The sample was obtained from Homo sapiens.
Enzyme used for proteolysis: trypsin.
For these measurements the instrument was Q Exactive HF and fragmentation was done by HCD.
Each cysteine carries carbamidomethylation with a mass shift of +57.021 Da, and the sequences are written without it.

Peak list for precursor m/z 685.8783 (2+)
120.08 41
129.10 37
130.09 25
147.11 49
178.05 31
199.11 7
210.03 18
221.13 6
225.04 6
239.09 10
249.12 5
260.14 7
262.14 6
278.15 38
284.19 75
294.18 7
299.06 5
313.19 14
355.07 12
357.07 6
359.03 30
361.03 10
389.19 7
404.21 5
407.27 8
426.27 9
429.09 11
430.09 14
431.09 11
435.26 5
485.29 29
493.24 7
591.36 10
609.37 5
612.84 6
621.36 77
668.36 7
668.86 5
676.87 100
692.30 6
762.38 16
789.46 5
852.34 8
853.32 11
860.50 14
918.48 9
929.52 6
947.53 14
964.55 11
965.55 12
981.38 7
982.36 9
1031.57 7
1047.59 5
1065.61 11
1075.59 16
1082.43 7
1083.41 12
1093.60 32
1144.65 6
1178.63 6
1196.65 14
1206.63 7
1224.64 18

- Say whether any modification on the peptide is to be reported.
  No, nothing to report.

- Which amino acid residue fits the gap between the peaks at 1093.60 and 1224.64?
  gap=131.04; residue=methionine (M); residue mass=131.04

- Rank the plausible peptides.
  EPLIRPTASQMK
ID confidence: 99%

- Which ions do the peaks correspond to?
  - 129.10: y1-H2O
- 130.09: y1-NH3
- 147.11: y1
- 199.11: a2
- 260.14: y2-H2O
- 278.15: y2
- 389.19: y3-NH3
- 435.26: b4-H2O
- 493.24: y4
- 591.36: b5-H2O
- 609.37: b5
- 612.84: y11-NH3 2+
- 621.36: y11 2+
- 676.87: parent-H2O 2+
- 762.38: y7
- 789.46: b7-H2O
- 860.50: b8-H2O
- 918.48: y8
- 947.53: b9-H2O
- 965.55: b9
- 1031.57: y9
- 1065.61: a10
- 1075.59: b10-H2O
- 1093.60: b10
- 1144.65: y10
- 1196.65: a11
- 1206.63: b11-H2O
- 1224.64: b11

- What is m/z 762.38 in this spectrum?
  Ion: y7. m/z: 762.38. Corresponds to the last 7 residues (PTASQMK), charge 1+.

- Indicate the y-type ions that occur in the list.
  y1, y2, y4, y7, y8, y9, y10 and y11.